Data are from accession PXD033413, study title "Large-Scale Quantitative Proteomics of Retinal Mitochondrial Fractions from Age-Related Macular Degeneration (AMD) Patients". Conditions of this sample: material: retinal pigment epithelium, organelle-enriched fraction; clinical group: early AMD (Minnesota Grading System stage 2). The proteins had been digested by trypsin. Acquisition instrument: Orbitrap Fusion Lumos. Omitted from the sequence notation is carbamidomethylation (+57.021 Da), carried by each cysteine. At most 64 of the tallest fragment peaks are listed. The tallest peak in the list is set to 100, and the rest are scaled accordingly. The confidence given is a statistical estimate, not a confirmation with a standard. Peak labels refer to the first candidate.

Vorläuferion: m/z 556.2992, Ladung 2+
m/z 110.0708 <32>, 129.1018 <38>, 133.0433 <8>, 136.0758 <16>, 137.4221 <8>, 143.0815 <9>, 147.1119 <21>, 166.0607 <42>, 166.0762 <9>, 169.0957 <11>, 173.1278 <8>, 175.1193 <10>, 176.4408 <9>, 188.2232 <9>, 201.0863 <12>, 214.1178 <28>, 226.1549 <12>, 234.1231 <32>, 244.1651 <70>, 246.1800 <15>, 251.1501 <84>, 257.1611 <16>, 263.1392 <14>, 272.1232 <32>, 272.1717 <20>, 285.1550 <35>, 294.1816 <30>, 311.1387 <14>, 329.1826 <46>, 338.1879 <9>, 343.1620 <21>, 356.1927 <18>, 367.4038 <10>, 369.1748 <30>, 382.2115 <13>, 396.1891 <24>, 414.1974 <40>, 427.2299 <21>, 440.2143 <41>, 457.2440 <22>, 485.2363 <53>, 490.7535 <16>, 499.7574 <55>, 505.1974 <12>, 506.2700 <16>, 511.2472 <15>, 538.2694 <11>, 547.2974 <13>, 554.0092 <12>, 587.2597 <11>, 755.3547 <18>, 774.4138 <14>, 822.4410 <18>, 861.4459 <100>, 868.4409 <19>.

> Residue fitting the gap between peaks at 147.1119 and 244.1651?
Between the peaks lies a gap of 97.0532, matching proline (P), for which the residue mass is 97.0528.

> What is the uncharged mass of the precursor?
The calculation (m/z − 1.00728) × 2 returns 1110.584 Da.

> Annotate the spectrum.
- 110.0708: H immonium
- 129.1018: y1-H2O
- 133.0433: C(cam) immonium
- 147.1119: y1
- 226.1549: y2-H2O
- 244.1651: y2
- 251.1501: b2
- 338.1879: b3
- 369.1748: b7-H2O^2
- 490.7535: y9-H2O^2
- 499.7574: y9^2
- 547.2974: p-H2O^2
- 755.3547: b7
- 774.4138: y7
- 861.4459: y8
- 868.4409: b8

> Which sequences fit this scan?
IHSVTGCIPK
ID confidence: 99%

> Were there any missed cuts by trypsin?
None.